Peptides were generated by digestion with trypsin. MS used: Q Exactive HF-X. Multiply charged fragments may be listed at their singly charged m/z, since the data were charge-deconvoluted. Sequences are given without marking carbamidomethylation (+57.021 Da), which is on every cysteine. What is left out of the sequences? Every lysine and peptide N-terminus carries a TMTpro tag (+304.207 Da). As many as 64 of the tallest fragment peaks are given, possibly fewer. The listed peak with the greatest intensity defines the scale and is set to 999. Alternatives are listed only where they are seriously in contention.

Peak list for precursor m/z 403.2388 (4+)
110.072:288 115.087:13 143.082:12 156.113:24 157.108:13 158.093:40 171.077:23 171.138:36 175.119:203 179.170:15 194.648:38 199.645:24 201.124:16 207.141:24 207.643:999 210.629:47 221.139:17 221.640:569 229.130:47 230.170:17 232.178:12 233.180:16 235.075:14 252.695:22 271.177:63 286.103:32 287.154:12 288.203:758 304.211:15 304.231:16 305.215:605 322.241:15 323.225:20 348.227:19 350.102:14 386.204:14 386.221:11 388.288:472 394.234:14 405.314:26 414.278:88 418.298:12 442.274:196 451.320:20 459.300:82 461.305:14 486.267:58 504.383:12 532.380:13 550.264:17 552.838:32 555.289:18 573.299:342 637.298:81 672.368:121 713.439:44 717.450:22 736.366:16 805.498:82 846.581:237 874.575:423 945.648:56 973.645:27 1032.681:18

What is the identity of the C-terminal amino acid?
The residue is arginine (R).

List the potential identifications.
HKVSM[Oxidation]DLR 0.99

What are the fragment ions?
288.203 = y2+, 305.215 = tag ion, 221.640 = b1++, 874.575 = b2+, 573.299 = y5-CH4SO+, 110.072 = immonium H, 846.581 = a2+, 175.119 = y1+, 442.274 = b1+, 672.368 = y6-CH4SO+, 414.278 = a1+, 637.298 = y5+, 271.177 = y2-NH3+, 486.267 = y4-CH4SO+, 945.648 = a3+, 158.093 = y1-NH3+, 973.645 = b3+, 550.264 = y4+, 736.366 = y6+, 350.102 = int(SM[Oxidation]D), 386.204 = y3-NH3+, 235.075 = int(SM[Oxidation]), 532.380 = int(KV), 157.108 = y1-H2O+, 504.383 = int(KV-CO)

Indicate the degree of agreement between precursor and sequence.
The m/z should be 403.2389 in theory, so the error is -0.4 ppm.

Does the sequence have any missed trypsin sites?
1 missed: after K2.

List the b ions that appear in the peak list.
b1, b2 and b3.